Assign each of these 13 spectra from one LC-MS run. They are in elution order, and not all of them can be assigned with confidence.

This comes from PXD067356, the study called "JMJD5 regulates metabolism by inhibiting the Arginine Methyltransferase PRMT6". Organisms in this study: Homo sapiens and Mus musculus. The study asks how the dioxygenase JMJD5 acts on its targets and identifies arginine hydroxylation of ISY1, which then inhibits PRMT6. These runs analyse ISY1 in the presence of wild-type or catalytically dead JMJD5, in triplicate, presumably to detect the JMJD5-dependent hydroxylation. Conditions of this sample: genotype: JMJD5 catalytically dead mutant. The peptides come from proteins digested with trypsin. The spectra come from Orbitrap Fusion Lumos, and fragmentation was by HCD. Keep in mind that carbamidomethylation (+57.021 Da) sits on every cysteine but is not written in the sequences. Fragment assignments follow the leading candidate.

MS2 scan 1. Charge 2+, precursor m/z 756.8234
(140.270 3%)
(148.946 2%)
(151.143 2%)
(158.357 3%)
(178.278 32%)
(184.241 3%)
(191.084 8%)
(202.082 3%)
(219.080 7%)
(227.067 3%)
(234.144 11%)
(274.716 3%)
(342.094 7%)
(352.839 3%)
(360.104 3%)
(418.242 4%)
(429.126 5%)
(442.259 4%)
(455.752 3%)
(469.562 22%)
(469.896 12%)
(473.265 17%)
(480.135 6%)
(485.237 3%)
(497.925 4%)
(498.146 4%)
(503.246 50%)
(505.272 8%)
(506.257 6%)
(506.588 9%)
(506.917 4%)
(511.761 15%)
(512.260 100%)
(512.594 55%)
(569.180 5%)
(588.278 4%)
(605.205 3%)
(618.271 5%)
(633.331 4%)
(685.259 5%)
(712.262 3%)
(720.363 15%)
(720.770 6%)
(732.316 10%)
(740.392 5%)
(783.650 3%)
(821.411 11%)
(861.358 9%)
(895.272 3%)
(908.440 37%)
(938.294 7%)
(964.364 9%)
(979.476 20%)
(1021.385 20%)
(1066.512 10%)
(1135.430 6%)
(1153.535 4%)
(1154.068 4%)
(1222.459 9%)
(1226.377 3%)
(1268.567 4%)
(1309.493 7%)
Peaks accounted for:
y4	418.242
y5	505.272
y6	633.331
y7	720.363
y8	821.411
y9	908.440
y10	979.476
y11	1066.512
y12	1153.535
y13	1268.567
b3	360.104
b6	605.205
b2-H2O	227.067
b3-H2O	342.094
b4-H2O	429.126
Rank 1: EDDSSASTSQSTRAA (prob. 99%)
Calculated mass: 1511.6336 Da
Precursor error: -0.9 ppm
From protein: Eukaryotic translation initiation factor 4B (EIF4B, P23588)
Protein's organism: Homo sapiens

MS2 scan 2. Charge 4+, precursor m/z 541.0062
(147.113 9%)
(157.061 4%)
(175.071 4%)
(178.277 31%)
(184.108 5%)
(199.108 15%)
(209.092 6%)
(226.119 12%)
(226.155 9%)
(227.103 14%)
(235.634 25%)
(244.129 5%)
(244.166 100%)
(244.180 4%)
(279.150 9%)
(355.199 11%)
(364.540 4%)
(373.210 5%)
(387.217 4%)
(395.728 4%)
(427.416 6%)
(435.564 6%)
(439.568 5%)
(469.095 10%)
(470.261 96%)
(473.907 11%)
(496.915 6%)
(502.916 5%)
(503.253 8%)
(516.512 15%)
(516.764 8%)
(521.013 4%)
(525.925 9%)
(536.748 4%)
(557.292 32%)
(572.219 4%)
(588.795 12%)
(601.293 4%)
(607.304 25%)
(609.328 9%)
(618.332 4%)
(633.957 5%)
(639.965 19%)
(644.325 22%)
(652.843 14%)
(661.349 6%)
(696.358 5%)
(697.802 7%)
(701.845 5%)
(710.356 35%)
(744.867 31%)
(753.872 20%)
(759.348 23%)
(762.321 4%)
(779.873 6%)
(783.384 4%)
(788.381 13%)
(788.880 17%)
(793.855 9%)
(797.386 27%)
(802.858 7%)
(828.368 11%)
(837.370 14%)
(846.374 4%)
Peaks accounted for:
y1	147.113
y2	244.166
y3	373.210
y4	470.261
y4++	235.634
y5	557.292
y5++	279.150
y6	644.325
y7	759.348
b2	244.129
b10+++	364.540
b15++	802.858
y2-H2O	226.155
y3-H2O	355.199
y8-H2O	828.368
b2-H2O	226.119
b2-NH3	227.103
b12-H3PO4++	609.328
b13-H3PO4++	652.843
b14-H3PO4++	710.356
b15-H3PO4++	753.872
b15-H2O++	793.855
b16-H3PO4++	797.386
b16-H2O++	837.370
precursor-H3PO4++++	516.512
precursor-NH3++++	536.748
internal SS-H2O	157.061
internal SS	175.071
precursor-H3PO4++++ M+1	516.764
Rank 1: DKPRAAPRAQS[+79.9663]GSDSSPEPK (prob. 50%) / DKPRAAPRAQSGS[+79.9663]DSSPEPK (prob. 40%)
From protein: Serine/arginine repetitive matrix protein 2 (SRRM2, Q9UQ35)
Protein's organism: Homo sapiens

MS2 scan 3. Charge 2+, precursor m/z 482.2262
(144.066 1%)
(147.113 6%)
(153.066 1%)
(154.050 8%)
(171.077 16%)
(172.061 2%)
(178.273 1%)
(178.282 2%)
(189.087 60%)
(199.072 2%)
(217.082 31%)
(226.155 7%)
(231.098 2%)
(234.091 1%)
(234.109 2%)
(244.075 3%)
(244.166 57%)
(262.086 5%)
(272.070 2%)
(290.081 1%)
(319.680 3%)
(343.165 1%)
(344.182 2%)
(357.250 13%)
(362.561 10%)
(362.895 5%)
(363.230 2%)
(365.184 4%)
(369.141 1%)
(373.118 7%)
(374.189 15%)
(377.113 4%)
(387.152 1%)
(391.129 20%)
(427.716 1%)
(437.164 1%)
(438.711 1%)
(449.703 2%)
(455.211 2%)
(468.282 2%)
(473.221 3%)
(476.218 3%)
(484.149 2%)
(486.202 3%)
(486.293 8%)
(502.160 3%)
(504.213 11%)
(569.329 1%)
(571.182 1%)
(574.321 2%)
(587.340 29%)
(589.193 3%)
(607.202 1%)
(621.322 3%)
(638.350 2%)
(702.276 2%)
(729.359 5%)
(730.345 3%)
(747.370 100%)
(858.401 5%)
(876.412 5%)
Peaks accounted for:
y1	147.113
y2	244.166
y3	357.250
y4	486.293
y5	587.340
y6	747.370
y6++	374.189
y7	876.412
y7++	438.711
b2	217.082
b3	377.113
b5	607.202
y2-H2O	226.155
y4-H2O	468.282
y5-H2O	569.329
y6-H2O	729.359
y6-NH3	730.345
y6-H2O++	365.184
y7-H2O	858.401
b2-H2O	199.072
b5-H2O	589.193
b6-H2O	702.276
a2	189.087
precursor-H2O++	473.221
internal TE	231.098
internal CT-CO	234.091
internal CT-H2O	244.075
internal CT	262.086
internal EC-H2O	272.070
internal EC	290.081
internal TEL	344.182
internal ECT-H2O	373.118
internal ECT	391.129
internal CTEL	504.213
Rank 1: SECTELPK (prob. 99%)
Calculated mass: 962.4379 Da
Precursor error: -0.1 ppm

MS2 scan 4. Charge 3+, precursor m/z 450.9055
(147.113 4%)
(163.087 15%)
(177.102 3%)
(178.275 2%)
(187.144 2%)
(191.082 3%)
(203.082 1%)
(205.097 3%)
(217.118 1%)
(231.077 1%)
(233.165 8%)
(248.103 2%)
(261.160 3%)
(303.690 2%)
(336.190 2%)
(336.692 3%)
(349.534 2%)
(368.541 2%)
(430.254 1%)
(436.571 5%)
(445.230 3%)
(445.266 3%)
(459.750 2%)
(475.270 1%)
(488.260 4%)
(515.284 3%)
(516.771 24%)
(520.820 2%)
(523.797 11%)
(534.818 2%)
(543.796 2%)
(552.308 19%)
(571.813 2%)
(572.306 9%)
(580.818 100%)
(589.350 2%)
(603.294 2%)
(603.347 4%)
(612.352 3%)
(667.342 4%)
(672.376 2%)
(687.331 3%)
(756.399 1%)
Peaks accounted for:
y1	147.113
y8++	475.270
y9++	523.797
y9+++	349.534
y10++	552.308
y10+++	368.541
y11++	580.818
b1	191.082
b2	248.103
y9-NH3++	515.284
y10-NH3++	543.796
y11-NH3++	572.306
a1	163.087
precursor-NH3+++	445.230
Rank 1: [+43.0058]-FGGPGARARYQK (prob. 40%) / anything else (prob. 60%)

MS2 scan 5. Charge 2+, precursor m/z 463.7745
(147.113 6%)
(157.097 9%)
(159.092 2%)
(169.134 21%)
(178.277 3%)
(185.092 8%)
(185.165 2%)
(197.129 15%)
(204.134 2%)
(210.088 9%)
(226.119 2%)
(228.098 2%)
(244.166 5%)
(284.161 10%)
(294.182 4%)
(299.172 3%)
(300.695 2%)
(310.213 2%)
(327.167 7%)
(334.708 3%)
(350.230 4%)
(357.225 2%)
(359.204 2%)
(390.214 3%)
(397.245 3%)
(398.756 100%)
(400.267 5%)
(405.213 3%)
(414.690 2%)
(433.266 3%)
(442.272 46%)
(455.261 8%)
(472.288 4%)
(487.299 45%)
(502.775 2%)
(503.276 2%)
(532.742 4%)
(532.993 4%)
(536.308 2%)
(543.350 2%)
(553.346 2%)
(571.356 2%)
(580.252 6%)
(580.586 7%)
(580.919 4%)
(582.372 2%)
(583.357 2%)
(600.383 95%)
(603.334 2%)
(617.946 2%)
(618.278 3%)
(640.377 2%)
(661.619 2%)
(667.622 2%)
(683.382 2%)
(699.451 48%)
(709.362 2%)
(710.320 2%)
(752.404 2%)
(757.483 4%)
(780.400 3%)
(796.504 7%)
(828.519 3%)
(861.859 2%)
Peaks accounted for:
y1	147.113
y2	244.166
y3	400.267
y4	487.299
y5	600.383
y5++	300.695
y6	699.451
y6++	350.230
y7	796.504
y7++	398.756
b2	228.098
b3	327.167
b6	683.382
y5-H2O	582.372
y5-NH3	583.357
b2-H2O	210.088
a3	299.172
precursor-NH3++	455.261
internal PV-CO	169.134
internal PV	197.129
internal PVI	310.213
internal ISR	357.225
internal PVIS	397.245
internal PVISR	553.346
Rank 1: [+43.0058]-SPVISRPK (prob. 90%)
Calculated mass: 925.5345 Da
Precursor error: -0.1 ppm
From protein: Protein enabled homolog (Enah, Q03173)
Protein's organism: Mus musculus

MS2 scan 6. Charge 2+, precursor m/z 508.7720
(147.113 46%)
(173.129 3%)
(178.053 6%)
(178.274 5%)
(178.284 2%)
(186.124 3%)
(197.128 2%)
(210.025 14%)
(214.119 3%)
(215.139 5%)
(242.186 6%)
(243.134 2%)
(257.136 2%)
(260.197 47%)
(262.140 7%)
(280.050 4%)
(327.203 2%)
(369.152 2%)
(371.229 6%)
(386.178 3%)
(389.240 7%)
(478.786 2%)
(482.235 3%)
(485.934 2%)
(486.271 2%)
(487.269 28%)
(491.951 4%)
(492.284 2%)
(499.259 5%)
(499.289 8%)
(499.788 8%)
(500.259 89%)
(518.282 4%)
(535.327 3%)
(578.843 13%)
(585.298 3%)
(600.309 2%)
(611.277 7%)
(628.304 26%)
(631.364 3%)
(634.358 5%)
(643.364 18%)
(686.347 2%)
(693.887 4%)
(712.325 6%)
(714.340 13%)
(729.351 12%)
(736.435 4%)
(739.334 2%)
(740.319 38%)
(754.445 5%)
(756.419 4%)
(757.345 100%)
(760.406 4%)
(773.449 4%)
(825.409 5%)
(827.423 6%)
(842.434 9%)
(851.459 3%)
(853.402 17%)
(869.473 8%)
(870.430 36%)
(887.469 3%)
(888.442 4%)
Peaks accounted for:
y1	147.113
y2	260.197
y3	389.240
y4	518.282
y5	631.364
y6	760.406
b2	257.136
b3	386.178
b4	499.259
b5	628.304
b6	757.345
b7	870.430
y2-H2O	242.186
y3-H2O	371.229
b3-NH3	369.152
b4-NH3	482.235
b5-NH3	611.277
b6-H2O	739.334
b6-NH3	740.319
b7-NH3	853.402
a5	600.309
a6	729.351
a7	842.434
precursor-NH3++	500.259
internal EL-CO	215.139
internal EL	243.134
Rank 1: [+43.0058]-GRELEELK (prob. 80%) / anything else (prob. 20%)

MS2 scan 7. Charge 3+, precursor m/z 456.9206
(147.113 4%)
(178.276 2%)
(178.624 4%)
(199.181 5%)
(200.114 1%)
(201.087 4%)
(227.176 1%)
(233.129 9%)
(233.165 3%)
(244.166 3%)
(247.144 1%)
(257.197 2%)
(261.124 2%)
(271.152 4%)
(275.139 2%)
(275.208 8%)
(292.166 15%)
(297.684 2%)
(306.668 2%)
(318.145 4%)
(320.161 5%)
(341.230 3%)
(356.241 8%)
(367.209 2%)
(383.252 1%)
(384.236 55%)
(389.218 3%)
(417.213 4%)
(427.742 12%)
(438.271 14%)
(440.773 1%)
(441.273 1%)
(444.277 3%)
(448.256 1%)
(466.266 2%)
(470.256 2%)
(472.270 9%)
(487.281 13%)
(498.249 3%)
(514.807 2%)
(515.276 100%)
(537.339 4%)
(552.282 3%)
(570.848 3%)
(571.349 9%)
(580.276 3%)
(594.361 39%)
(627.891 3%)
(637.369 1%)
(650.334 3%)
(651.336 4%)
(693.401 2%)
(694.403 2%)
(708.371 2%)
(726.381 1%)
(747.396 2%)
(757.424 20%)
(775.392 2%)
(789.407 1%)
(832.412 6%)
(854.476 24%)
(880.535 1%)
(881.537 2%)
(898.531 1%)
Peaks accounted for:
y1	147.113
y2	275.208
y3	438.271
y4	537.339
y5	594.361
y5++	297.684
y6	757.424
y7	854.476
y7++	427.742
b1	200.114
b2	271.152
b3	384.236
b4	515.276
b5++	306.668
b6	775.392
b7	832.412
y2-H2O	257.197
b3-NH3	367.209
b4-NH3	498.249
a3	356.241
a4	487.281
a6	747.396
internal PY-CO	233.129
internal PY	261.124
internal YK	292.166
internal PYG	318.145
internal YGV	320.161
internal PYGV	417.213
internal GVYK	448.256
internal PYGVY	580.276
internal PYGVYK	708.371
Rank 1: [+43.0058]-RAIMPYGVYKK (prob. 90%)
Calculated mass: 1367.7384 Da
Precursor error: +1.2 ppm
From protein: Arginyl-tRNA--protein transferase 1 (ATE1, O95260)
Protein's organism: Homo sapiens

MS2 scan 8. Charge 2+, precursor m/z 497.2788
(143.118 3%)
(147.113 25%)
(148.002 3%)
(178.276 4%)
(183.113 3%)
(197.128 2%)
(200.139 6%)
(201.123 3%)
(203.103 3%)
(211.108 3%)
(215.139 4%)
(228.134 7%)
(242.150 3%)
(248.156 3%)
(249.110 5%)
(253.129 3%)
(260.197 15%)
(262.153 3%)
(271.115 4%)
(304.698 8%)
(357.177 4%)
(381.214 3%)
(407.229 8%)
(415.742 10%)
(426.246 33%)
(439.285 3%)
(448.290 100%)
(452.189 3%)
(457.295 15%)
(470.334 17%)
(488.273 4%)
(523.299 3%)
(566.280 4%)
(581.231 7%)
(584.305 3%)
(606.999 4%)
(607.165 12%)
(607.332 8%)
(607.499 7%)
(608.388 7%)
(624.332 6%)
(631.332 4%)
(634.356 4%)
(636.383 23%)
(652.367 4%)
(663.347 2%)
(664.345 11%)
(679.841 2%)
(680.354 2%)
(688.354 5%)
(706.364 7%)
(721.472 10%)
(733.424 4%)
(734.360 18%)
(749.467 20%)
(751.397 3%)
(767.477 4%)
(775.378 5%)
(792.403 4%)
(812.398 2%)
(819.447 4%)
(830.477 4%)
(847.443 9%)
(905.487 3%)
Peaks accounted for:
y1	147.113
y2	260.197
y4	470.334
b6	734.360
b7	847.443
b4-H3PO4	426.246
b5-H3PO4	523.299
b5-H3PO4++	262.153
b6-H3PO4	636.383
b7-H3PO4	749.467
a6	706.364
a7	819.447
precursor-H3PO4++	448.290
precursor-H2O++	488.273
internal SL-H2O	183.113
internal SL	201.123
Rank 1: RSLS[+79.9663]PLIK (prob. 85%) / RS[+79.9663]LSPLIK (prob. 10%)
Calculated mass: 992.5420 Da
Precursor error: +1.1 ppm
From protein: HAUS augmin-like complex subunit 6 (HAUS6, Q7Z4H7)
Protein's organism: Homo sapiens

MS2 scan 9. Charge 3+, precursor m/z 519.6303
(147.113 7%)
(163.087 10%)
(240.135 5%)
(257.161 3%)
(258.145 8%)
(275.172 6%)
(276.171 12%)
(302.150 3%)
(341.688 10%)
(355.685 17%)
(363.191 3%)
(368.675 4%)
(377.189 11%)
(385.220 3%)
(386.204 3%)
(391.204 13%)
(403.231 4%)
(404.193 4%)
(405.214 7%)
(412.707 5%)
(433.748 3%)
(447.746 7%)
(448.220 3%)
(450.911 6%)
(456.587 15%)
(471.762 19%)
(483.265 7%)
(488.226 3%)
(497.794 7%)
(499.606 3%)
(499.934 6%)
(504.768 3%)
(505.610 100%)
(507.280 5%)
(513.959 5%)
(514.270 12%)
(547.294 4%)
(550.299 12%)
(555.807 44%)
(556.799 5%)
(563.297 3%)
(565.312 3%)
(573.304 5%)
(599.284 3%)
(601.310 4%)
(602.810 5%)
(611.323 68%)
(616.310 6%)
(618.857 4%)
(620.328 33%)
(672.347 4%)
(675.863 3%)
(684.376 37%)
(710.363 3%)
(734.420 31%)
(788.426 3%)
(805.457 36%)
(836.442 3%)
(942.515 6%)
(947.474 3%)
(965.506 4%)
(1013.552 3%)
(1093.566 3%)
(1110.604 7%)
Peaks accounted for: no ion series assigned
Rank 1: unidentified

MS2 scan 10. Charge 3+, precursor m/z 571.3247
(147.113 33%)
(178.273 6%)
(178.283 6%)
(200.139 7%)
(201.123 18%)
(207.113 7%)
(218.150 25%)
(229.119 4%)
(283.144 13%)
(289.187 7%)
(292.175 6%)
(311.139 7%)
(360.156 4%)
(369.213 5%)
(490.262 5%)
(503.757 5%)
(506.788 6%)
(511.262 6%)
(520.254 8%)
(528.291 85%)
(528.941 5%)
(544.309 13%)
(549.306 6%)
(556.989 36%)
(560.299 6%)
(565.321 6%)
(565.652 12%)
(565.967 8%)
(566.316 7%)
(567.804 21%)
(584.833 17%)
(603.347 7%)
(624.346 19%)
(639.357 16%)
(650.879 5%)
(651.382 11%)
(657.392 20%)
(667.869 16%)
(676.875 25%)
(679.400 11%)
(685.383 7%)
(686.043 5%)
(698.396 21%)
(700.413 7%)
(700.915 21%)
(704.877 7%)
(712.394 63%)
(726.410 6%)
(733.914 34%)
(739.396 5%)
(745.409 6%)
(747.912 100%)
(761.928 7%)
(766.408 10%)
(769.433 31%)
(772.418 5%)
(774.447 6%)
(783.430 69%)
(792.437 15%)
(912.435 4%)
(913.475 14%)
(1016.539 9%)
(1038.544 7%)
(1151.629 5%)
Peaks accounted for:
y1	147.113
y2	218.150
y3	289.187
y6	544.309
y7	657.392
y8	772.418
y10	1016.539
y11++	565.321
b4++	292.175
b8++	528.291
b9++	584.833
b11++	676.875
b12++	712.394
b13++	747.912
b14++	783.430
y2-H2O	200.139
y2-NH3	201.123
y13-H2O++	698.396
b4-NH3	566.316
b5-NH3	679.400
b8-NH3	1038.544
b9-NH3	1151.629
b11-H2O++	667.869
b13-NH3++	739.396
precursor-NH3+++	565.652
internal DL	229.119
internal PFD	360.156
internal LPSA	369.213
Rank 1: [+43.0058]-VRQRIPFDLPSAAAK (prob. 55%) / anything else (prob. 45%)

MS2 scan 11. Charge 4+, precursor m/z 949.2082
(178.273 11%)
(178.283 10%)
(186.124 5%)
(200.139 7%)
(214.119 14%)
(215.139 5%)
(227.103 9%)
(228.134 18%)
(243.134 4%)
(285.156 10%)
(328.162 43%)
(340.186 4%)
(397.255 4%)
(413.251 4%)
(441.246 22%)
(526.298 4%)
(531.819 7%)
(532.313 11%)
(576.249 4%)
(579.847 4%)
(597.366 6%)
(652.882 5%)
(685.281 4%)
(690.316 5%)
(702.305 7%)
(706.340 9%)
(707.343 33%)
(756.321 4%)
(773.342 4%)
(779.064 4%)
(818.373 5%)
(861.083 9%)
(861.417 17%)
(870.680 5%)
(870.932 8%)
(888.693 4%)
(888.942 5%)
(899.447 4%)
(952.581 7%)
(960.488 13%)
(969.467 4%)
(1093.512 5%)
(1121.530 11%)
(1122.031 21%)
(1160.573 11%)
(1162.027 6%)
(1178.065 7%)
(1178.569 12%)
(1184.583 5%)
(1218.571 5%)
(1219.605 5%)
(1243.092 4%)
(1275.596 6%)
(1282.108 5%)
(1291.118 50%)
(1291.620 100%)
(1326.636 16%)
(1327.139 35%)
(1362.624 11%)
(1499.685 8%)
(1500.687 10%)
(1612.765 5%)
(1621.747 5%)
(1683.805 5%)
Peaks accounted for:
y3	397.255
y4	526.298
y8	960.488
y10	1218.571
y11	1275.596
y12	1362.624
y13	1499.685
y14	1612.765
y15	1683.805
y20++	1121.530
y21++	1178.065
y23++	1291.118
y23+++	861.083
y24++	1326.636
b2	214.119
b3	328.162
b4	441.246
y23-H2O++	1282.108
a2	186.124
a4	413.251
internal PEI	340.186
y23+++ M+1	861.417
y20++ M+1	1122.031
y21++ M+1	1178.569
y23++ M+1	1291.620
y24++ M+1	1327.139
y13 M+1	1500.687
Rank 1: [+43.0058]-GINLSSGDQNLAPEIGMQEIALHSGEEPHAEEHLK (prob. 40%) / anything else (prob. 60%)

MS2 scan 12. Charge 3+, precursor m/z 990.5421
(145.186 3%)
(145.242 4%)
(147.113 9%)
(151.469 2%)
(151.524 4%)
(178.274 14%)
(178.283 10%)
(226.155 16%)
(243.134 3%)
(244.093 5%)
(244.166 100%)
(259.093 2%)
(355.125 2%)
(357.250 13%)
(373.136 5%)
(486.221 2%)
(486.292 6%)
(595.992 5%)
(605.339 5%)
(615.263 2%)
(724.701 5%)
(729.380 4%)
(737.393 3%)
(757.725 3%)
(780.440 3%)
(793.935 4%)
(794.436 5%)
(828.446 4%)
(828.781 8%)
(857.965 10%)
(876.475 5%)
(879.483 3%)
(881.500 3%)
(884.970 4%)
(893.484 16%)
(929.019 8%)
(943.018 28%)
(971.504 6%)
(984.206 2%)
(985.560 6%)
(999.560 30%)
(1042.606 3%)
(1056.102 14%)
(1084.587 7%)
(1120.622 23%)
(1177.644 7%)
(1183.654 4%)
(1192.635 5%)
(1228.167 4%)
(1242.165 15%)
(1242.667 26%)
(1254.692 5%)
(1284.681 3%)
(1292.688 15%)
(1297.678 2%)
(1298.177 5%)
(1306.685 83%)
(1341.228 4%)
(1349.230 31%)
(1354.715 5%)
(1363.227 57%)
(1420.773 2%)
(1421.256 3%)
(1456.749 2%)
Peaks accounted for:
y1	147.113
y2	244.166
y3	357.250
y4	486.292
y6	729.380
y8	971.504
y9	1084.587
y10	1183.654
y11	1254.692
y22+++	876.475
b10++	605.339
b12++	737.393
b13++	793.935
b14++	857.965
b15++	893.484
b16++	943.018
b17++	999.560
b18++	1056.102
b19++	1120.622
b20++	1177.644
b21++	1242.165
b22++	1306.685
b23++	1363.227
y2-H2O	226.155
b10-NH3	1192.635
b12-NH3	1456.749
b15-NH3++	884.970
b22-H2O++	1297.678
b22-NH3++	1298.177
b23-NH3++	1354.715
precursor-H2O+++	984.206
internal LE	243.134
internal EN	244.093
internal EE	259.093
internal ENE-H2O	355.125
internal ENE	373.136
internal LENE	486.221
b13++ M+1	794.436
b21++ M+1	1242.667
Rank 1: VLEQRRQGLETYLQAVILENEELPK with an M+1 precursor (prob. 99%)
Calculated mass: 2967.6029 Da

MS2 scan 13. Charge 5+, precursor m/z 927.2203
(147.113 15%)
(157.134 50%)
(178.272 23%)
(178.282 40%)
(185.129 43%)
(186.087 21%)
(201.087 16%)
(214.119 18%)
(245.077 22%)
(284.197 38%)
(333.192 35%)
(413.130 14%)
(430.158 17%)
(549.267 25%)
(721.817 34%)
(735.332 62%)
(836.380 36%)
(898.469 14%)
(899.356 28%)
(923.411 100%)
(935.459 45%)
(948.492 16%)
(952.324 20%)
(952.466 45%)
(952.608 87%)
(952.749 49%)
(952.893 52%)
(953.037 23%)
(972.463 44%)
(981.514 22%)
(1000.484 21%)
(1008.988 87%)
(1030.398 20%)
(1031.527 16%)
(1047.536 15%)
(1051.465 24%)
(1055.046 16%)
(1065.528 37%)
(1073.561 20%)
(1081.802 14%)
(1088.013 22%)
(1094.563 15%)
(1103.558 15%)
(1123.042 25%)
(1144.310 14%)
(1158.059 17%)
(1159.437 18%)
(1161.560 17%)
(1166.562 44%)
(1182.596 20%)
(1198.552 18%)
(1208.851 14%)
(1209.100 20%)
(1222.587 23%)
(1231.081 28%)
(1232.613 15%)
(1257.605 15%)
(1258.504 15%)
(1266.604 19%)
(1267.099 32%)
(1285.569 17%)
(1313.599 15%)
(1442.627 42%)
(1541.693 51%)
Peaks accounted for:
y1	147.113
y2	333.192
y4	549.267
y6	735.332
y7	836.380
y8	923.411
y9	1051.465
y11	1285.569
y16++	935.459
y17++	1008.988
y18++	1065.528
y19++	1123.042
y20++	1166.562
y21++	1231.081
y22++	1266.604
b2	185.129
b3	284.197
b8	972.463
b10	1198.552
b12	1442.627
b12++	721.817
b13	1541.693
y17-NH3++	1000.484
y22-H2O++	1257.605
a2	157.134
internal GQ	186.087
internal EA	201.087
internal ED	245.077
internal GQED	430.158
y22++ M+1	1267.099
Rank 1: ALVLDCHYPEDEVGQEDEAESDIFSIREVSFQSTGESEWK with an M+1 precursor (prob. 99%)
Calculated mass: 4630.0606 Da
From protein: Complement component 1 Q subcomponent-binding protein, mitochondrial (C1QBP, Q07021)
Protein's organism: Homo sapiens